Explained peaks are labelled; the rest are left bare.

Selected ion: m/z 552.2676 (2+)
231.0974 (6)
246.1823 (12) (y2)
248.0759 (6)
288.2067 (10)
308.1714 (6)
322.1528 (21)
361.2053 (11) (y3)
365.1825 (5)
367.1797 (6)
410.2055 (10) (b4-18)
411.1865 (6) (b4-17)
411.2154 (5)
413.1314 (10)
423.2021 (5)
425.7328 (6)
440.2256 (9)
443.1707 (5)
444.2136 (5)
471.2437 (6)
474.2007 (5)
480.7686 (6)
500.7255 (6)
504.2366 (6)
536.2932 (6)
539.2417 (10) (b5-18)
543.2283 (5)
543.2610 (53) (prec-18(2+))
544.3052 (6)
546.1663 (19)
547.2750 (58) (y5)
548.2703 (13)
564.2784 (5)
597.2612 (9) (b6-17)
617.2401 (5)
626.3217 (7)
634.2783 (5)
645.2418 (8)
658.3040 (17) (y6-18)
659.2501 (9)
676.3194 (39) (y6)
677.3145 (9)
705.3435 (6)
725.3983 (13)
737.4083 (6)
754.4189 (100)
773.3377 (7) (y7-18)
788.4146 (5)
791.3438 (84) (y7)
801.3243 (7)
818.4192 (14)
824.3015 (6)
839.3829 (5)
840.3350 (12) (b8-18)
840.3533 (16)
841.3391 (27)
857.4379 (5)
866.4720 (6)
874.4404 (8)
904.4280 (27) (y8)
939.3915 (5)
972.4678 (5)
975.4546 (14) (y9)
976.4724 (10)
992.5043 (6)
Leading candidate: QALDEGEDVK
Confidence: firm, 99%
Modified residues: none
Mass error: +5.8 ppm
Share of listed intensity explained: 43%
Backbone bonds with an ion: 7 of 9
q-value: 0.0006

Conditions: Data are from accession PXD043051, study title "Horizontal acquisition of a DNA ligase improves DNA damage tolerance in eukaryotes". The biological source of the sample is Adineta vaga. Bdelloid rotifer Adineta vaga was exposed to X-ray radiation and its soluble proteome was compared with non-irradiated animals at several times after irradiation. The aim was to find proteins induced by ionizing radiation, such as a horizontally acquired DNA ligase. Experimental condition: material: whole animal soluble protein extract. Proteins were cut into peptides with trypsin. Instrument = timsTOF Pro.